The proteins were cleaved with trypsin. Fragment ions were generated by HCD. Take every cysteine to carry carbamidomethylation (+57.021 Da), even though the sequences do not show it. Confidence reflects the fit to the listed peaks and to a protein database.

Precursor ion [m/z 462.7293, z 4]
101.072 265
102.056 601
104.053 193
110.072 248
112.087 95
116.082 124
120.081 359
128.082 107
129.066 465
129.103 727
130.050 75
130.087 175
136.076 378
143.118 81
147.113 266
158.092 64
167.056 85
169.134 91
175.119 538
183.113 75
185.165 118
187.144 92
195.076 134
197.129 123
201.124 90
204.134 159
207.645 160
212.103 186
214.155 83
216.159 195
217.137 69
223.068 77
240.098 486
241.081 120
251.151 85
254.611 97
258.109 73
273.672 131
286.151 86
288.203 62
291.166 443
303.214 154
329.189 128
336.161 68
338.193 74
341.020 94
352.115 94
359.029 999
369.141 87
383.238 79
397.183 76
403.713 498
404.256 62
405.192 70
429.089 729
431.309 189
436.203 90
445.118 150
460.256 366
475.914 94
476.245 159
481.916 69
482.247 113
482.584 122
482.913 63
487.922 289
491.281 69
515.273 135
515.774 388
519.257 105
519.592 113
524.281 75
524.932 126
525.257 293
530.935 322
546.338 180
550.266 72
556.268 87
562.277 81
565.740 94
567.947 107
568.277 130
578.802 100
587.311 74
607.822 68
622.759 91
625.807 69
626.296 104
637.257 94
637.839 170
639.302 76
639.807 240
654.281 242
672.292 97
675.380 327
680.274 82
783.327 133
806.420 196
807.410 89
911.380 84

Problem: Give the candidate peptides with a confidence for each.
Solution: EQEREEQLMEDKKR
How sure: 0.99
Alternative assignments: none

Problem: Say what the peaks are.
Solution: 101.072 -> Q immonium, 102.056 -> a1, 104.053 -> M immonium, 112.087 -> R-NH3 immonium, 158.092 -> y1-NH3, 175.119 -> y1, 207.645 -> y3-NH3²⁺, 216.159 -> y3²⁺, 240.098 -> b2-H2O, 241.081 -> b2-NH3, 258.109 -> b2, 273.672 -> y4²⁺, 303.214 -> y2, 329.189 -> y5-H2O²⁺, 338.193 -> y5²⁺, 369.141 -> b3-H2O, 403.713 -> y6²⁺, 431.309 -> y3, 460.256 -> y7²⁺, 487.922 -> y11³⁺, 515.774 -> y8-NH3²⁺, 524.281 -> y8²⁺, 530.935 -> y12³⁺, 546.338 -> y4, 654.281 -> b5-H2O, 672.292 -> b5, 675.380 -> y5, 783.327 -> b6-H2O, 806.420 -> y6, 911.380 -> b7-H2O

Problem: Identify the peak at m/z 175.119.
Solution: The ion observed at m/z 175.119 is y1. It represents the last residue (R), charge 1+.

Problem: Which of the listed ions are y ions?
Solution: y1, y2, y3, y4, y5, y6, y7, y8, y11 and y12.

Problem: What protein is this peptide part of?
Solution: Trinucleotide repeat-containing gene 6B protein (TNRC6B, Q9UPQ9), residues 5 to 18.

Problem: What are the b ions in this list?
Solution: b2 and b5.